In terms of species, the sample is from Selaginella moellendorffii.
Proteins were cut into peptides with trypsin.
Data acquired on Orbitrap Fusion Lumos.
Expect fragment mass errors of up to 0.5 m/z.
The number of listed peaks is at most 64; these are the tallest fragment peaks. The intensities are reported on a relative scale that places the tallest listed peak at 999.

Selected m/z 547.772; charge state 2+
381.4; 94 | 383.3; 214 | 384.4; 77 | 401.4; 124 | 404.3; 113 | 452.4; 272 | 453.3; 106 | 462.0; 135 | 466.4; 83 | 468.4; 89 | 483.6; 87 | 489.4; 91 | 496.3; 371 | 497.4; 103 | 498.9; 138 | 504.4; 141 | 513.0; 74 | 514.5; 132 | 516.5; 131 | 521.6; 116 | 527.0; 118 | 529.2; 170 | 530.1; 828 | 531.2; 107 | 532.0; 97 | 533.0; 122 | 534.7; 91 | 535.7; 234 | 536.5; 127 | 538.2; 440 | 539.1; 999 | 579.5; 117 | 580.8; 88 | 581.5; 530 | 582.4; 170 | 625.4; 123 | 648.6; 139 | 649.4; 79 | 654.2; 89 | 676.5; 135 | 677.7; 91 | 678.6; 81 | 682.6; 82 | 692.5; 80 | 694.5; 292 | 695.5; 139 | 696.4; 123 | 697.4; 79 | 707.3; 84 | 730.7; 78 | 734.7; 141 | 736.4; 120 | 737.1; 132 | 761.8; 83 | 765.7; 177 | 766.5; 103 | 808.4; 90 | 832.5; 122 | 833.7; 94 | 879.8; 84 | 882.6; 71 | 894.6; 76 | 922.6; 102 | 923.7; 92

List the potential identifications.
EAEALEASFK
Confidence: very high
Alternative assignments: none

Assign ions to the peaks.
381.4 (y3), 452.4 (y4), 581.5 (y5), 694.5 (y6), 765.7 (y7), 894.6 (y8), 401.4 (b4), 514.5 (b5), 496.3 (b5-H2O), 625.4 (b6-H2O), 539.1 (parent-H2O++), 453.3 (y4 isotope), 497.4 (b5-H2O isotope), 582.4 (y5 isotope), 695.5 (y6 isotope), 766.5 (y7 isotope)

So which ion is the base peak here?
The peak at m/z 539.1 is the ion parent-H2O++, which here means the whole peptide after loss of water.

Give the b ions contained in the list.
b4 and b5.